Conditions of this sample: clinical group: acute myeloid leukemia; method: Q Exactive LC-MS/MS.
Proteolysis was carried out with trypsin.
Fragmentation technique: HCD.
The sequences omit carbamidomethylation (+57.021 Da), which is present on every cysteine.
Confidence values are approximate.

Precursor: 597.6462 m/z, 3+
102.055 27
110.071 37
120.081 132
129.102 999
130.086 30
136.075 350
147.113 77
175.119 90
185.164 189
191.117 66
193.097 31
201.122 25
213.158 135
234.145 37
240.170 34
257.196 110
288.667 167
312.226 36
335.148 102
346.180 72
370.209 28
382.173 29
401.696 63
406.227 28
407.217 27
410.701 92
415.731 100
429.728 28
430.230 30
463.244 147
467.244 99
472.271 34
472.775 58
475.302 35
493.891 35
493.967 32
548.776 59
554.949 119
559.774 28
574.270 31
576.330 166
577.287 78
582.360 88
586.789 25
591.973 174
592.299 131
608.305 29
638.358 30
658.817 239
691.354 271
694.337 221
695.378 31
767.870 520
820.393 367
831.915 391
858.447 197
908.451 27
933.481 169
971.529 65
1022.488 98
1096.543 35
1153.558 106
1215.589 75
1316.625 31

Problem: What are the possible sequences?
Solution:
1. KKFAYGYIEDLKCR (prob. 0.99)

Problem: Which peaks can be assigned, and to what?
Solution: 102.055 [Imm-E], 120.081 [Imm-F], 129.102 [b2++], 136.075 [Imm-Y], 175.119 [y1+], 240.170 [b2-NH3+], 257.196 [b2+], 288.667 [y4++], 335.148 [y2+], 346.180 [y5++], 382.173 [internal FAY], 401.696 [y6-H2O++], 410.701 [y6++], 429.728 [b7++], 430.230 [b7++ isotope], 463.244 [y3+], 467.244 [y7++], 475.302 [b4+], 548.776 [y8++], 554.949 [y13+++], 576.330 [y4+], 577.287 [y9++], 591.973 [parent-NH3+++], 608.305 [b10++], 638.358 [b5+], 658.817 [y10++], 691.354 [y5+], 694.337 [y11++], 695.378 [b6+], 767.870 [y12++], 820.393 [y6+], 831.915 [y13++], 858.447 [b7+], 933.481 [y7+], 971.529 [b8+], 1096.543 [y8+], 1153.558 [y9+], 1215.589 [b10+], 1316.625 [y10+]